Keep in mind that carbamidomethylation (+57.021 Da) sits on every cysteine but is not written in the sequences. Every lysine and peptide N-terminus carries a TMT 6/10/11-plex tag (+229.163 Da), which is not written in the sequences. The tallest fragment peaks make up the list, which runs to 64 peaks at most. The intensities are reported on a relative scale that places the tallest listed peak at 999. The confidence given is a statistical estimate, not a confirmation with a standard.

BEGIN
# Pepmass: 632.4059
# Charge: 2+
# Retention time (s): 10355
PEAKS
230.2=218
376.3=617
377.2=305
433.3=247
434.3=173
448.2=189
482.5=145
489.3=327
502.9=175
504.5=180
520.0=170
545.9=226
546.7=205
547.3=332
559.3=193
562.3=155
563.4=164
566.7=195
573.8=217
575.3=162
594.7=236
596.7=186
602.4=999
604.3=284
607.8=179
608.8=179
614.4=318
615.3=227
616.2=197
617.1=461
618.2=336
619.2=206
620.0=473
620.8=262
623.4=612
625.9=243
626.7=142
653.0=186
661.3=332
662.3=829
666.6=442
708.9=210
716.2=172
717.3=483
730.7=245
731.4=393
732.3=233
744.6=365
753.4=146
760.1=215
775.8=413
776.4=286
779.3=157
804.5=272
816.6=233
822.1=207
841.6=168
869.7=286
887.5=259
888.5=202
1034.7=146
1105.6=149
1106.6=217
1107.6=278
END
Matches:
1. FAVDIIK, 99%
Chemical formula: C55[13C]8H104N10[15N]2O14 | Monoisotopic mass: 1262.8004 Da | Mass error: -2.5 ppm | Bond coverage: 6 of 6 | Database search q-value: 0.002 | From protein: inorganic diphosphatase (Ppa1, Q499R7) | Location: 257-263 | Neutral mass: 1262.797 Da | Residues whose order the peaks leave open: none
Fragment assignments:
602.4,y3
662.3,b4
376.3,y1
623.4,precursor-H2O^2
717.3,y4
547.3,b3
489.3,y2
887.5,y6
816.6,y5
448.2,b2

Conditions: Taxonomy: Rattus norvegicus. Experimental condition: strain: Han Wistar (RjHan:WI); time: 12 weeks on diet; diet: CDAA and CSAA animals mixed in one TMT plex. Digestion enzyme: trypsin. Measured on Orbitrap Fusion Lumos (CID). Expect fragment mass errors of up to 0.5 m/z.